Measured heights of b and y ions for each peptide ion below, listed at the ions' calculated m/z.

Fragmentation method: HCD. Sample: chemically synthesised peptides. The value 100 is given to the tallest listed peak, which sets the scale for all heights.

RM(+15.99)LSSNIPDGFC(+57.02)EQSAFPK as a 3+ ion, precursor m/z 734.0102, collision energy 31
147.113 (14)(y1)  244.166 (53)(y2)
252.634 (2)(b4++)  304.144 (22)(b2)
391.234 (16)(y3)  409.713 (7)(b7++)
417.228 (4)(b3)  462.271 (5)(y4)
504.260 (7)(b4)  549.303 (8)(y5)
591.292 (2)(b5)  677.362 (17)(y6)
691.806 (45)(y12++)  705.335 (100)(b6)
805.369 (10)(y14++)  806.404 (15)(y7)
818.419 (72)(b7)  848.885 (24)(y15++)
915.472 (16)(b8)  948.943 (11)(y17++)
966.435 (23)(y8)  978.933 (16)(b17++)
1030.499 (5)(b9)  1087.520 (6)(b10)
1113.503 (5)(y9)  1170.525 (14)(y10)
1234.589 (2)(b11)  1285.552 (10)(y11)
1382.604 (33)(y12)

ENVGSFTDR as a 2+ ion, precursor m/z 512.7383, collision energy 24
175.119 (4)(y1)  244.093 (32)(b2)
290.146 (5)(y2)  343.161 (8)(b3)
391.194 (28)(y3)  448.217 (1)(y8++)
538.262 (30)(y4)  625.294 (28)(y5)
682.315 (100)(y6)  781.384 (25)(y7)
895.427 (1)(y8)

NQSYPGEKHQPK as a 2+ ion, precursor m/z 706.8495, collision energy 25
147.113 (19)(y1)  243.109 (44)(b2)
244.166 (38)(y2)  330.141 (12)(b3)
460.751 (12)(y8++)  585.270 (6)(b10++)
585.799 (12)(y10++)  920.495 (100)(y8)
1083.558 (12)(y9)  1169.533 (31)(b10)
1170.590 (31)(y10)

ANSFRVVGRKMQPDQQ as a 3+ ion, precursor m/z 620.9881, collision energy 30
147.076 (60)(y1)  186.087 (5)(b2)
275.135 (8)(y2)  390.162 (2)(y3)
487.215 (13)(y4)  494.278 (2)(b9++)
558.325 (4)(b10++)  576.289 (2)(b5)
623.846 (8)(b11++)  675.357 (3)(b6)
687.875 (58)(b12++)  721.388 (2)(y12++)
736.401 (4)(b13++)  774.426 (3)(b7)
793.915 (100)(b14++)  794.922 (40)(y13++)
838.438 (3)(y14++)  857.944 (57)(b15++)

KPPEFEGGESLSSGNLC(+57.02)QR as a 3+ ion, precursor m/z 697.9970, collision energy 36
175.119 (19)(y1)  226.155 (10)(b2)
303.178 (10)(y2)  452.250 (4)(b4)
463.208 (33)(y3)  576.292 (16)(y4)
599.319 (3)(b5)  690.335 (19)(y5)
728.361 (10)(b6)  747.357 (49)(y6)
785.383 (4)(b7)  834.389 (63)(y7)
842.404 (16)(b8)  885.392 (14)(y16++)
921.421 (100)(y8)  971.447 (20)(b9)
1034.505 (5)(y9)  1058.479 (36)(b10)
1171.563 (8)(b11)

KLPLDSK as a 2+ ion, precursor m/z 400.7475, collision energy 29
147.113 (7)(y1)  234.145 (36)(y2)
242.186 (9)(b2)  280.158 (9)(y5++)
349.172 (15)(y3)  462.256 (6)(y4)
559.309 (100)(y5)  567.350 (5)(b5)
654.382 (3)(b6)  672.393 (15)(y6)